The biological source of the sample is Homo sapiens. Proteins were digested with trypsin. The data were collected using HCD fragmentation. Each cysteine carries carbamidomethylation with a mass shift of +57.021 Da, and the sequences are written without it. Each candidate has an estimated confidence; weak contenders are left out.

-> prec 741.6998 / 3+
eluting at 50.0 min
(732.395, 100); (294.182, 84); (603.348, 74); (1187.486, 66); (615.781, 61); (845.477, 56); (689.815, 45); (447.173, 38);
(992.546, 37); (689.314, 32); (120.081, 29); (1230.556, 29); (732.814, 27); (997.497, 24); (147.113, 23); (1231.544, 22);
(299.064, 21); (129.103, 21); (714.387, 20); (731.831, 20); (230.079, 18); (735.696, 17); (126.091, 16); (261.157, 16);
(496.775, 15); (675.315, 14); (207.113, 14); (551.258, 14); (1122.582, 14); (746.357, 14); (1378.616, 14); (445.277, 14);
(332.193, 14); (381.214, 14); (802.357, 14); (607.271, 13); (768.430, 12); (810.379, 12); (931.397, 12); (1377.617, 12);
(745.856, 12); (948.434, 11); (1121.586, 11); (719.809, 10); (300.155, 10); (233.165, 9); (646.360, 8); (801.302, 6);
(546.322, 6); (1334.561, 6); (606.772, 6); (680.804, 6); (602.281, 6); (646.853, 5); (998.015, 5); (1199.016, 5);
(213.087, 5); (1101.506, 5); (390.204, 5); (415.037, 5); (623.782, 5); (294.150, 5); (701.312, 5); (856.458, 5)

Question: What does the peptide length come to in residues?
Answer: It has 19 residues.

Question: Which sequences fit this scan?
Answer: NDDDKLTEK(+43.01)EFIEGTLANK (secure, 98%)

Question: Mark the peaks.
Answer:
732.395  y7
603.348  y6
845.477  y8
689.815  b11²⁺
992.546  y9
120.081  imm. F
997.497  y17²⁺
147.113  y1
1231.544  b10
129.103  y1-H2O
714.387  y7-H2O
230.079  b2
735.696  parent-H2O³⁺
261.157  y2
496.775  y9²⁺
1122.582  y10+i
746.357  b12²⁺
1378.616  b11
445.277  y4
332.193  y3
802.357  b7
607.271  b10-H2O²⁺
931.397  b8
1121.586  y10
300.155  int IEG
546.322  y5
680.804  b11-H2O²⁺
646.853  y11²⁺
390.204  int EFI
701.312  b6

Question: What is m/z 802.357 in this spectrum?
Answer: It is b7 at m/z 802.357: the first 7 residues (NDDDKLT), charge 1+.

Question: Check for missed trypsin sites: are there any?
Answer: missed=1; after K5.

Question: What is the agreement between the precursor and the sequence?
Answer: Taking 741.6974 as the calculated m/z, the error equals +3.3 ppm.

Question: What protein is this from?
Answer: Recoverin (RCVRN, P35243), residues 162 to 180.